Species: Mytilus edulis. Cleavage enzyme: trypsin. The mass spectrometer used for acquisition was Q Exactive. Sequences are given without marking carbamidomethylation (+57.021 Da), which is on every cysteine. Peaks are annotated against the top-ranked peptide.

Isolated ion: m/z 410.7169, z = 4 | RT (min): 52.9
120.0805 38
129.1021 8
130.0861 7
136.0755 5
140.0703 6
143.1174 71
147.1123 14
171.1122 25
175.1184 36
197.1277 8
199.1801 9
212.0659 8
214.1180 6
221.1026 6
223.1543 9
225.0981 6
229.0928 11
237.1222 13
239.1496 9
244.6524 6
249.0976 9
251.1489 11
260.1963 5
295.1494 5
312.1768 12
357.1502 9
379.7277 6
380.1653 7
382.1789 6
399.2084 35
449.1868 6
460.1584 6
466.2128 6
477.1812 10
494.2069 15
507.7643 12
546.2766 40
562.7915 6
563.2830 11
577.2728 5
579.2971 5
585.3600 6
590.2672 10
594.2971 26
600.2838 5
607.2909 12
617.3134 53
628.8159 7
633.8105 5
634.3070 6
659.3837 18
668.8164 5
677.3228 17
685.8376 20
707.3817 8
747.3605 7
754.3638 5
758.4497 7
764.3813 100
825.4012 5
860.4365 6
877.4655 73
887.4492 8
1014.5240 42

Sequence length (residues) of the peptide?
The peptide has 14 residues.

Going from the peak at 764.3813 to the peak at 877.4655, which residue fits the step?
Here the gap is 113.0842, a match for leucine or isoleucine (L/I) with its residue mass of 113.0841.

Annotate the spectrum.
| m/z | ion |
|---|---|
| 175.1184 | y1 +R |
| 312.1768 | y2 +H |
| 399.2084 | y3 +S |
| 546.2766 | y4 +F |
| 617.3134 | y5 +A |
| 764.3813 | y6 +F |
| 877.4655 | y7 +L |
| 1014.5240 | y8 +H |
| 507.7643 | y8++ |
| 628.8159 | y10++ +NQ |
| 685.8376 | y11++ +N |
| 171.1122 | b2 +VA |
| 295.1494 | y2-NH3 |
| 382.1789 | y3-NH3 |
| 600.2838 | y5-NH3 |
| 747.3605 | y6-NH3 |
| 860.4365 | y7-NH3 |
| 562.7915 | y9-H2O++ |
| 563.2830 | y9-NH3++ |
| 677.3228 | y11-NH3++ |
| 143.1174 | a2 |
| 214.1180 | internal VN |
| 223.1543 | internal HL-CO |
| 225.0981 | internal SH |
| 229.0928 | internal NN |
| 251.1489 | internal HL |
| 357.1502 | internal NNQ |
| 380.1653 | internal NQH |
| 494.2069 | internal NNQH |
| 120.0805 | F immonium |

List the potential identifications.
VAVNNQHLFAFSHR
Assignment confidence: 0.99
Other contenders: none found